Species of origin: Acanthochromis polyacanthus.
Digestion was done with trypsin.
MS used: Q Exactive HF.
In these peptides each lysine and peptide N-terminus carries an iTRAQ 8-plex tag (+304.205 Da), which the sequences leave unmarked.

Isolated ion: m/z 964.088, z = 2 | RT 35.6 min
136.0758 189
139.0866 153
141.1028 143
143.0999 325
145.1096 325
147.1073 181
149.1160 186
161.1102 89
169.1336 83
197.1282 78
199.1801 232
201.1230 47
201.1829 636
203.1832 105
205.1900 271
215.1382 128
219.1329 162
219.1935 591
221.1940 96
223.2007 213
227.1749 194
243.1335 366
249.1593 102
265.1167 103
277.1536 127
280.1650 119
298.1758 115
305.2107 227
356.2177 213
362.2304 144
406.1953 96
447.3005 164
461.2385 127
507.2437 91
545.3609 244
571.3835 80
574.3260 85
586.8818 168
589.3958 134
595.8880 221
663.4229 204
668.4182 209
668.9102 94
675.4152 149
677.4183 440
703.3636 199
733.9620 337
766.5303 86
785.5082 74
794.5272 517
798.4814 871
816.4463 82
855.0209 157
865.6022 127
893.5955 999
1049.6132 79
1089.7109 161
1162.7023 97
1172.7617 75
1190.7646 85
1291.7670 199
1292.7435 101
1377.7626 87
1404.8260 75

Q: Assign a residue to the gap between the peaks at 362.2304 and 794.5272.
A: The gap amounts to 432.2968; the matching residue is lysine (K) with an iTRAQ 8-plex tag at residue mass 432.3003.

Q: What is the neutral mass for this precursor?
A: The value is 1926.161 Da, the product of (m/z − 1.00728) and 2.

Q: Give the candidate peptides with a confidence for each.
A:
* GKVPVTYLELLS (confident, 99%)

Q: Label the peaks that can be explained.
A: 136.08 Y immonium; 201.12 y2-H2O; 219.13 y2; 280.17 internal PVT-H2O; 298.18 internal PVT; 305.21 whole tag; 356.22 internal LEL; 362.23 b1; 406.20 internal YLE; 461.24 internal PVTY; 507.24 internal TYLE; 586.88 b6-H2O^2+; 595.89 b6^2+; 668.42 b7-H2O^2+; 668.91 b7-NH3^2+; 677.42 b7^2+; 703.36 internal PVTYLE; 733.96 b8^2+; 766.53 a2; 794.53 b2; 798.48 b9^2+; 855.02 b10^2+; 865.60 a3; 893.60 b3; 1089.71 b5; 1172.76 b6-H2O; 1190.76 b6

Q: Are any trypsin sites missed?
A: 1 altogether: after K2.

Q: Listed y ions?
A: y2.

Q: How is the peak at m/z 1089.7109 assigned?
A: The ion b5 gives the peak at m/z 1089.7109; it corresponds to the first 5 residues (GKVPV), charge 1+.

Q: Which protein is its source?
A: Endophilin-B1 (SH3GLB2, A0A3Q1EX46), residues 379 to 390 (other genes whose proteins hold it: 3).